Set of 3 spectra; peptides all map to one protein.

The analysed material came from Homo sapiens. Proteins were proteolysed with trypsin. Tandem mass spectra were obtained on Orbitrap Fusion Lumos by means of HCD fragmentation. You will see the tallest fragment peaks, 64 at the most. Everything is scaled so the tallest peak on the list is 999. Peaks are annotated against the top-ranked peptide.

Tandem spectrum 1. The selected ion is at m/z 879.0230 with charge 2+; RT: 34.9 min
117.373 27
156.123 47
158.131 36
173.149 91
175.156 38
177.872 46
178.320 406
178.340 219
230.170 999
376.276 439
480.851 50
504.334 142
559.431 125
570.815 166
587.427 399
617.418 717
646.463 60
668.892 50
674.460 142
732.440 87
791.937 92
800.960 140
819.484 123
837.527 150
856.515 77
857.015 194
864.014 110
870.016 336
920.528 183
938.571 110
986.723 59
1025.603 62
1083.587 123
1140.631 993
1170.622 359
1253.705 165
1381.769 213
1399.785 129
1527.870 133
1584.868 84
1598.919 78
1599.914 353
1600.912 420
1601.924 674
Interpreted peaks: 376.276: y1 +K[TMT6plex], 504.334: y2 +Q, 617.418: y3 +L, 732.440: y4 +D, 819.484: y5 +S, 920.528: y6 +T, 1083.587: y7 +Y, 1170.622: y8 +S, 587.427: b1 +[TMT6plex]-K[TMT6plex], 674.460: b2 +S, 837.527: b3 +Y, 938.571: b4 +T, 1025.603: b5 +S, 1140.631: b6 +D, 570.815: b6^2, 1253.705: b7 +L, 1381.769: b8 +Q, 559.431: a1, 646.463: a2, 870.016: precursor-H2O^2, 230.170: intact tag
Putative peptide: [TMT6plex]-K[TMT6plex]SYTSDLQK[TMT6plex] (very strong)

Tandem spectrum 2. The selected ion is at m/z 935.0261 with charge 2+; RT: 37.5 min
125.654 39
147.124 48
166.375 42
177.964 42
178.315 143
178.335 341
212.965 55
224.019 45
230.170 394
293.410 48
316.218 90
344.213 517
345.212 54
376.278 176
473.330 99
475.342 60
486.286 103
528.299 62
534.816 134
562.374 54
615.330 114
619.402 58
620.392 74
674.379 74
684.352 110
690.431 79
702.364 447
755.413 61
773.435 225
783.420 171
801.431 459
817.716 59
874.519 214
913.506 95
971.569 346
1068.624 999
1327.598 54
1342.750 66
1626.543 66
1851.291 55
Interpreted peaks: 376.278: y1 +K[TMT6plex], 475.342: y2 +V, 562.374: y3 +S, 619.402: y4 +G, 690.431: y5 +A, 874.519: y7 +PS, 971.569: y8 +P, 486.286: y8^2, 1068.624: y9 +P, 534.816: y9^2, 344.213: b1 +[TMT6plex]-N, 528.299: b3 +PS, 615.330: b4 +S, 702.364: b5 +S, 801.431: b6 +V, 684.352: b5-H2O, 783.420: b6-H2O, 316.218: a1, 773.435: a6, 230.170: intact tag
Putative peptide: [TMT6plex]-NPSSSVPPPSAGSVK[TMT6plex] (very strong)

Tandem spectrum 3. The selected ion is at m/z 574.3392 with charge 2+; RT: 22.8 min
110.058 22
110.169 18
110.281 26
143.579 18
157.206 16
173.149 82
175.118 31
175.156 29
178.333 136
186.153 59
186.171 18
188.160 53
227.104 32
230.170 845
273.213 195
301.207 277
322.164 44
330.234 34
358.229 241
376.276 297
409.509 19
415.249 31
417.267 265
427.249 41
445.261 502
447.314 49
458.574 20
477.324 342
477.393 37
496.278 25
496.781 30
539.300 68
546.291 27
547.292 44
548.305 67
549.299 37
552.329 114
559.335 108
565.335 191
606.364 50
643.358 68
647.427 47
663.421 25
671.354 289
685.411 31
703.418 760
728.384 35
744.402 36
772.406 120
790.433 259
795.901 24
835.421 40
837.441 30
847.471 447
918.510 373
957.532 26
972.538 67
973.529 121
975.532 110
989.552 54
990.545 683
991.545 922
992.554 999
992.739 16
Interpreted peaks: 376.276: y1 +K[TMT6plex], 477.324: y2 +T, 606.364: y3 +E, 703.418: y4 +P, 847.471: y6 +GS, 301.207: b1 +[TMT6plex]-A, 358.229: b2 +G, 445.261: b3 +S, 671.354: b5 +PE, 772.406: b6 +T, 685.411: y4-H2O, 427.249: b3-H2O, 273.213: a1, 330.234: a2, 417.267: a3, 643.358: a5, 565.335: precursor-H2O^2, 227.104: internal-PE, 230.170: intact tag
Putative peptide: [TMT6plex]-AGSPETK[TMT6plex] (very strong)

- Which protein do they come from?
  LIM domain only protein 7 (LMO7, Q8WWI1).